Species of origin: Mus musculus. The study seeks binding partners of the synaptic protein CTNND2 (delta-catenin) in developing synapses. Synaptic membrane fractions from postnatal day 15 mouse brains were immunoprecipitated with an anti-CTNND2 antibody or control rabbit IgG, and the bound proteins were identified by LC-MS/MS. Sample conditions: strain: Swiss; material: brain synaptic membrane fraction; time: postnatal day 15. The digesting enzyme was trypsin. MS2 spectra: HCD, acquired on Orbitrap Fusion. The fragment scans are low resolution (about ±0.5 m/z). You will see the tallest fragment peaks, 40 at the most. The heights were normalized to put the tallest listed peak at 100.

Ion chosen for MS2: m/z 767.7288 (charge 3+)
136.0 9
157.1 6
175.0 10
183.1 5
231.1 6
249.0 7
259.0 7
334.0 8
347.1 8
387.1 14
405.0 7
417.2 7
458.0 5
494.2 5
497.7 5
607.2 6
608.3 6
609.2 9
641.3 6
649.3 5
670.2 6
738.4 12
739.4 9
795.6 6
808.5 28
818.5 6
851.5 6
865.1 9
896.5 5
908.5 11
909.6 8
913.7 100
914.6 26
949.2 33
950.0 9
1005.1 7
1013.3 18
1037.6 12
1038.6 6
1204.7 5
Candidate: EFQAPIGSEEGLRLLEDLER (90%)
Monoisotopic mass: 2300.1648 Da
Error: -0.1 ppm
Intensity explained: 56%
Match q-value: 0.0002
Species: Mus musculus
Peak annotations: {"175.0": "y1", "417.2": "y3", "607.2": "y10(2+)", "808.5": "y14(2+)", "865.1": "y15(2+)", "913.7": "y16(2+)", "609.2": "y16(3+)", "949.2": "y17(2+)", "1013.3": "y18(2+)", "405.0": "b3", "157.1": "y1-H2O", "259.0": "b2-H2O", "387.1": "b3-H2O", "249.0": "a2"}